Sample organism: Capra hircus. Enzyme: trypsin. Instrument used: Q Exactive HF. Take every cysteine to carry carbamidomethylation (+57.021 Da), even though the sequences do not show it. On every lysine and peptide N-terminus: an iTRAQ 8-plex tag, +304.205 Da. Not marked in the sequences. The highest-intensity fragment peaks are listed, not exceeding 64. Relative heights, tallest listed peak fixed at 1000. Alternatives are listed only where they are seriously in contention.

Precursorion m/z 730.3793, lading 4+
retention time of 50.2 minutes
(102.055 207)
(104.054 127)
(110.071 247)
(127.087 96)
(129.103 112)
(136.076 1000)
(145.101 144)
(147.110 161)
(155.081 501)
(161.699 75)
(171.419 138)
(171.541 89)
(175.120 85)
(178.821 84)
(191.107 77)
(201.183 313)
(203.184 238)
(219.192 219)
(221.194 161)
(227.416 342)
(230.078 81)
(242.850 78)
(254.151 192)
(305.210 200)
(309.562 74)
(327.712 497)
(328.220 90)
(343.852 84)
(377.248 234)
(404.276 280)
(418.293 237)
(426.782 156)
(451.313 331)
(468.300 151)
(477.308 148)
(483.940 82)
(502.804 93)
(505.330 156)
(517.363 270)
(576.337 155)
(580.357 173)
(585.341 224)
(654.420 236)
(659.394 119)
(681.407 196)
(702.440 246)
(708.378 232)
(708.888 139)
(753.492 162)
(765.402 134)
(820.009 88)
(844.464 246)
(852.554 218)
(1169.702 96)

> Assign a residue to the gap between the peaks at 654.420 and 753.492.
A difference of 99.072 is observed; it matches valine (V), residue mass 99.068.

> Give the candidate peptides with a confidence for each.
VIHVVTSEMDNYEPGVYTEK
Est. probability: 0.99
Also possible: none found

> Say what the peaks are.
102.055 -> Imm-E, 104.054 -> Imm-M, 110.071 -> Imm-H, 127.087 -> int. PG-CO, 136.076 -> Imm-Y, 155.081 -> int. PG, 230.078 -> int. DN, 254.151 -> int. PGV, 305.210 -> cleaved tag, 327.712 -> b3++, 377.248 -> b4++, 404.276 -> b1, 426.782 -> b5++, 451.313 -> y1, 468.300 -> b6-H2O++, 477.308 -> b6++, 517.363 -> b2, 576.337 -> b8-H2O++, 580.357 -> y2, 585.341 -> b8++, 654.420 -> b3, 681.407 -> y3, 708.378 -> b10++, 753.492 -> b4, 765.402 -> b11++, 844.464 -> y4, 852.554 -> b5, 1169.702 -> b8

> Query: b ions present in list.
b1, b2, b3, b4, b5, b6, b8, b10 and b11.

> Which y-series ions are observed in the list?
y1, y2, y3 and y4.

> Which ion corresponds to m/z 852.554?
You are looking at b5 at m/z 852.554, which corresponds to the first 5 residues (VIHVV), charge 1+.